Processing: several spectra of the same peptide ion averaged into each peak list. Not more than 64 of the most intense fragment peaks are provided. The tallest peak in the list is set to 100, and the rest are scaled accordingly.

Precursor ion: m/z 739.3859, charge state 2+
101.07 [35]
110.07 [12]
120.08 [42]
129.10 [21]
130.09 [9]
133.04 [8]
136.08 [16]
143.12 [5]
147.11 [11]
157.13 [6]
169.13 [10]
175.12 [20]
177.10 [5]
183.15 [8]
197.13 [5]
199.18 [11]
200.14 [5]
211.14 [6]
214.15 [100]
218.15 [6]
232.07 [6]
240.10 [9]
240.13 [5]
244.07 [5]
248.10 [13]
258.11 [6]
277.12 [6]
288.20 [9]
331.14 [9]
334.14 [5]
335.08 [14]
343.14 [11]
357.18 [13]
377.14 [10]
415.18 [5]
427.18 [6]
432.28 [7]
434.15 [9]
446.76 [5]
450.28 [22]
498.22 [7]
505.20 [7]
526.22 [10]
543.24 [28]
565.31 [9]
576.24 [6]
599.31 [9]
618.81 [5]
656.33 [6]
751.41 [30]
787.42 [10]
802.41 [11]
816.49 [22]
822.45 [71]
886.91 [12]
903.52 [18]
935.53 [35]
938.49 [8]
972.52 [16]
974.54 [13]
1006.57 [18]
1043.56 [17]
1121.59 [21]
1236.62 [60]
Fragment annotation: {"175.12": "y1", "450.28": "y3", "565.31": "y4", "751.41": "y6", "822.45": "y7", "935.53": "y8", "1006.57": "y9", "1121.59": "y10", "1236.62": "y11", "618.81": "y11 2+", "357.18": "b3", "543.24": "b5", "656.33": "b6", "101.07": "a1", "214.15": "a2", "415.18": "int(LDDA)", "120.08": "F immonium"}
Proposed peptide: (cam)-ALDDAIASVDKFR - high, 99%
Calculated monoisotopic mass: 1476.7573 Da | Bonds covered: 9 of 12 | Organism: Escherichia coli | Order not shown by the fragments: A1-L2, S8-V9, K11-F12

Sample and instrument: The sample comes from Escherichia coli. Fragmented by HCD.